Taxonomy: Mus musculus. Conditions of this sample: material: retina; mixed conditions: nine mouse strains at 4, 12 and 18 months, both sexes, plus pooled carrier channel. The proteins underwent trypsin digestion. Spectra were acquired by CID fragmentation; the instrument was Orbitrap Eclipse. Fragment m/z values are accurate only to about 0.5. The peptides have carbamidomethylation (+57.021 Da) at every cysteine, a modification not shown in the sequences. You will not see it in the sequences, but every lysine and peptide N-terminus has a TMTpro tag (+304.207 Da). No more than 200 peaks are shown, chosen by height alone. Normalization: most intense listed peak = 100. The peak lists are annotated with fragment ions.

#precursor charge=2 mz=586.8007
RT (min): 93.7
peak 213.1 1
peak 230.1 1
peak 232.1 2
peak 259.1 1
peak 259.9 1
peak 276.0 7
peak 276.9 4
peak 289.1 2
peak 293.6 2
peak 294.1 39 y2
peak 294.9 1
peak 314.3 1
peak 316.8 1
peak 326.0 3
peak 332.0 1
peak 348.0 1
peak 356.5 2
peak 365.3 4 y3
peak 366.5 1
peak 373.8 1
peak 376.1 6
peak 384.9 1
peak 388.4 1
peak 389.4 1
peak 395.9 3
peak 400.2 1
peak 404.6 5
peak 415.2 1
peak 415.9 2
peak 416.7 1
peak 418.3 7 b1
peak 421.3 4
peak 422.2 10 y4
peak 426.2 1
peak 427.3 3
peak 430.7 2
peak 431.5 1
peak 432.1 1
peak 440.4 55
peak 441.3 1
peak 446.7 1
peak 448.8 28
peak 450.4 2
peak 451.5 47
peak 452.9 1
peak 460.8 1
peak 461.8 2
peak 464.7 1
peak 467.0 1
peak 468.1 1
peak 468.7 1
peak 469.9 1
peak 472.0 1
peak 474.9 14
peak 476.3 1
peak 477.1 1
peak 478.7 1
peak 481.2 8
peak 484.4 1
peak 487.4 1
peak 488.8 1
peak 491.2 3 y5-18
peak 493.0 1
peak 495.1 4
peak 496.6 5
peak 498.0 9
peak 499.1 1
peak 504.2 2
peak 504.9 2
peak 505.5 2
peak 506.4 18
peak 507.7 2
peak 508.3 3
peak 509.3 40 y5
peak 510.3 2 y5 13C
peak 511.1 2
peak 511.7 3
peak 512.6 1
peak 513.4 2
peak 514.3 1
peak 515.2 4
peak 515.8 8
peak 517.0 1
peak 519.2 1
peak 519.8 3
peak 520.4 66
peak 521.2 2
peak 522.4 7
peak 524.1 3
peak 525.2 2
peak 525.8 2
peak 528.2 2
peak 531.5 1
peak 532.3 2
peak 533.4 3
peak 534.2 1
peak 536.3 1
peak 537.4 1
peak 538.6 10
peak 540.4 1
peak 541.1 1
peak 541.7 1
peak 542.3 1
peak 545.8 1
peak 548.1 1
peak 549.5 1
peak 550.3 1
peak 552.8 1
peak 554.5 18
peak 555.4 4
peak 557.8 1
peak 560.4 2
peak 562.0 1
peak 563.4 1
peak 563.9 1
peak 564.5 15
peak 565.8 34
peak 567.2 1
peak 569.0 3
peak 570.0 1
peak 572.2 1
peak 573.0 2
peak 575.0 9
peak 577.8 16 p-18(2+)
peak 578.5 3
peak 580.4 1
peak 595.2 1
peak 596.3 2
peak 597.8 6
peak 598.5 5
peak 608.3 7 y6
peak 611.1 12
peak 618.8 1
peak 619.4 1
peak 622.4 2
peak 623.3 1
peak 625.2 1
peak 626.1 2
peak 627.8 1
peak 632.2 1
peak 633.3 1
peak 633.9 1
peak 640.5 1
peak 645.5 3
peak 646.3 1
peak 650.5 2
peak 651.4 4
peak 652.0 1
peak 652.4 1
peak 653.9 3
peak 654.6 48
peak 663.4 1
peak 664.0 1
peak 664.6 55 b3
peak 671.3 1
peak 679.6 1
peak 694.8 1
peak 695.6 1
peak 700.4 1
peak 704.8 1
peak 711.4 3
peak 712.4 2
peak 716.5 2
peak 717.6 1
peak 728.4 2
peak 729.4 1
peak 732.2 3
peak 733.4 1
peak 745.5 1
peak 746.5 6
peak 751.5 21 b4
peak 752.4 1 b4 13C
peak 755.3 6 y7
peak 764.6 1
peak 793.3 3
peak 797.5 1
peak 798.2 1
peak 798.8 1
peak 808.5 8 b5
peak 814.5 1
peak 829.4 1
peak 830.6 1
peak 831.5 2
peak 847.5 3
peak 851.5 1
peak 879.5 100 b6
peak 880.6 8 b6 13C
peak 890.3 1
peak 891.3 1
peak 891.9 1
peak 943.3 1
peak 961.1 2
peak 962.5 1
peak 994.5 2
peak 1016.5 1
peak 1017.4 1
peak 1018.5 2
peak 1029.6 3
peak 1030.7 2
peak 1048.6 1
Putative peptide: LFVSGACD [99%]
Calculated monoisotopic mass: 1171.5868 Da
Matched intensity: 32%
Bonds covered: 6 of 7
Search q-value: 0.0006
From protein: Guanine nucleotide-binding protein G(I)/G(S)/G(T) subunit beta-1 (Gnb1, P62874)
Protein positions: 198-205
Measured neutral mass: 1171.587 Da
Peptide ends: one end was not made by the enzyme